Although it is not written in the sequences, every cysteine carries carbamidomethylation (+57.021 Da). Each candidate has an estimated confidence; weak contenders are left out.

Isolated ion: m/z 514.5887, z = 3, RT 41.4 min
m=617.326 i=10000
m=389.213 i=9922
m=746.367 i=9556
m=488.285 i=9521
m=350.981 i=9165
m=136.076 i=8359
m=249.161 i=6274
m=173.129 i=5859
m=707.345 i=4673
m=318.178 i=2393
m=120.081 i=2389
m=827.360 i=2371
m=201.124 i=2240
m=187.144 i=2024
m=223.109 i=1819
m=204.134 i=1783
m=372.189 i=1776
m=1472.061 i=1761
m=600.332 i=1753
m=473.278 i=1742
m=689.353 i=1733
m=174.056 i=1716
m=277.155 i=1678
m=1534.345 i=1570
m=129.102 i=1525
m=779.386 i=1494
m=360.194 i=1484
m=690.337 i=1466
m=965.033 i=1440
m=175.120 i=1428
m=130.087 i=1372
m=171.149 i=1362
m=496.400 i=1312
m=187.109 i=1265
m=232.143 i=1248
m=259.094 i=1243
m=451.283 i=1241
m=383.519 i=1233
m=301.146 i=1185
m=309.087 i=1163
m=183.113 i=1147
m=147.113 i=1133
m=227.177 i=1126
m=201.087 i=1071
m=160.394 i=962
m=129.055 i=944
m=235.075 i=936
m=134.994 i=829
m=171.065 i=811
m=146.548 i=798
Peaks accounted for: y1+ (147.113), y2+ (204.134), y3+ (318.178), y4+ (389.213), y5+ (488.285), y6+ (617.326), y7+ (746.367), b2+ (277.155), y1-H2O+ (129.102), y1-NH3+ (130.087), y2-NH3+ (187.109), y4-NH3+ (372.189), b3-H2O+ (360.194), b4-H2O+ (473.278), b6-H2O+ (707.345), a2+ (249.161), AE internal (201.087), M[Oxidation]S internal (235.075), EE internal (259.094), Y immonium (136.076)
Rank 1: IYTIM[Oxidation]SAEEVANGK - near certain
Molecular formula: C66H108N16O24S; Mass error: -0.0 ppm; Cleavages seen: 8 of 13; Protein: CCR4-NOT transcription complex subunit 6-like (CNOT6L, Q96LI5); Protein's organism: Homo sapiens; Residues whose order the peaks leave open: I1-Y2, T3-A7

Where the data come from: Organism(s): Homo sapiens. Proteolysis: trypsin. These are HCD spectra.